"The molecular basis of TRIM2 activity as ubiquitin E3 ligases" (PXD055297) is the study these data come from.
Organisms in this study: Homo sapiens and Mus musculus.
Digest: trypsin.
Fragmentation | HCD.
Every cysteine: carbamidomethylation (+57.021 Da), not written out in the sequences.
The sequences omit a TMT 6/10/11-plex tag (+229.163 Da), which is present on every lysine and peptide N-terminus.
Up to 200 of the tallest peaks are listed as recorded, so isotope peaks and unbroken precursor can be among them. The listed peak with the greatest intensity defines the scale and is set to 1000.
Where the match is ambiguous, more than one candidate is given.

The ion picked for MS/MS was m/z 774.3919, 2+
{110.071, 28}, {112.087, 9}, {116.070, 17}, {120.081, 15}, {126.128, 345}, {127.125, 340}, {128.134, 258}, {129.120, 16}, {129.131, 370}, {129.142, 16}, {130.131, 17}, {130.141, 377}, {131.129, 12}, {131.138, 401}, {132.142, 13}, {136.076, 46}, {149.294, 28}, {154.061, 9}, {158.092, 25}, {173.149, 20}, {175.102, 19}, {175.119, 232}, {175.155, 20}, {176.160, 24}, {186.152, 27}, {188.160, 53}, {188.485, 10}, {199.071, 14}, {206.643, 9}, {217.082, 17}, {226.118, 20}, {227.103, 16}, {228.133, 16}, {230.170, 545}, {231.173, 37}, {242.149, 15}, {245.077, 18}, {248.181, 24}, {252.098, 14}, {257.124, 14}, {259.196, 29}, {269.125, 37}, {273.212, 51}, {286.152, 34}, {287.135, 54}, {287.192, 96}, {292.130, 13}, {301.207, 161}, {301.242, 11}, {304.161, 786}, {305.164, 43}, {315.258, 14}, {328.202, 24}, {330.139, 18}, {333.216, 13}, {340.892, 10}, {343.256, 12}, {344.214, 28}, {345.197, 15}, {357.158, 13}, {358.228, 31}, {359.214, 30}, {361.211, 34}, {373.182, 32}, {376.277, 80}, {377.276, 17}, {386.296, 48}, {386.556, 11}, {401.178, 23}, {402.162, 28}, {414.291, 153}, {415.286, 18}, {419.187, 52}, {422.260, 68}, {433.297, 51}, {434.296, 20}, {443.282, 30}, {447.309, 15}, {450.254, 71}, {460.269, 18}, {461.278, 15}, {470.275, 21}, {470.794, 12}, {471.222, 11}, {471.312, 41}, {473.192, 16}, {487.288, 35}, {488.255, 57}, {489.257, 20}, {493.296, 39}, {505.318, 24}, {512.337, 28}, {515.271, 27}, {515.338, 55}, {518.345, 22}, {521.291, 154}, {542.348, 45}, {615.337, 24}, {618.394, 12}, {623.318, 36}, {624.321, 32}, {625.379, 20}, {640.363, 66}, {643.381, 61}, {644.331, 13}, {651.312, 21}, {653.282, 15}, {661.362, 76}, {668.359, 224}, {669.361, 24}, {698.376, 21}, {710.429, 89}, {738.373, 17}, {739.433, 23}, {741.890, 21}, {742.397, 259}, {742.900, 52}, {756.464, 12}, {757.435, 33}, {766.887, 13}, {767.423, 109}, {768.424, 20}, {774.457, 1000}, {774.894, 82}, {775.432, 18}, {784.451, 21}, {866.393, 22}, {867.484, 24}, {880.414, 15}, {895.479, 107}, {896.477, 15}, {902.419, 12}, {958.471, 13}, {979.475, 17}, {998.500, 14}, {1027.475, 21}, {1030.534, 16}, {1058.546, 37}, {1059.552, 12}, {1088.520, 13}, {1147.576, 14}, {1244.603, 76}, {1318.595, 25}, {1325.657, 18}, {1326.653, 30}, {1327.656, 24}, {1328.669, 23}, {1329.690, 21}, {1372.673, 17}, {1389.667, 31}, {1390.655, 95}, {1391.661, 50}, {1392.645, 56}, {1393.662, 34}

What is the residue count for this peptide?
The peptide is 11 residues long.

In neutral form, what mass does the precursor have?
1546.769 Da, obtained as 2 × (m/z − 1.00728).

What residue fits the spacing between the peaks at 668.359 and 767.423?
The residue mass of valine (V) is 99.068, which matches the gap of 99.064.

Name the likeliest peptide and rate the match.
{"GYAFVQYAN[+0.9840]ER": "very likely"}

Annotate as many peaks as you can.
112.087 immonium R-NH3, 120.081 immonium F, 126.128 tag reporter, 127.125 tag reporter, 128.134 tag reporter, 129.131 tag reporter, 129.142 tag reporter, 130.131 tag reporter, 130.141 tag reporter, 131.138 tag reporter, 132.142 tag reporter iso1, 136.076 immonium Y, 158.092 y1-NH3, 175.119 y1, 217.082 int. N[+0.9840]E-CO, 228.133 int. VQ, 230.170 cleaved tag, 231.173 cleaved tag iso1, 245.077 int. N[+0.9840]E, 259.196 a1, 286.152 y2-H2O, 287.135 y2-NH3, 287.192 b1, 292.130 int. QY, 304.161 y2, 305.164 y2 iso1, 401.178 y3-H2O, 402.162 y3-NH3, 419.187 y3, 422.260 a2, 450.254 b2, 473.192 y4-NH3, 493.296 a3, 521.291 b3, 640.363 a4, 653.282 y5, 668.359 b4, 669.361 b4 iso1, 739.433 a5, 767.423 b5, 768.424 b5 iso1, 867.484 a6, 880.414 y7, 895.479 b6, 896.477 b6 iso1, 1027.475 y8, 1058.546 b7, 1059.552 b7 iso1, 1244.603 b9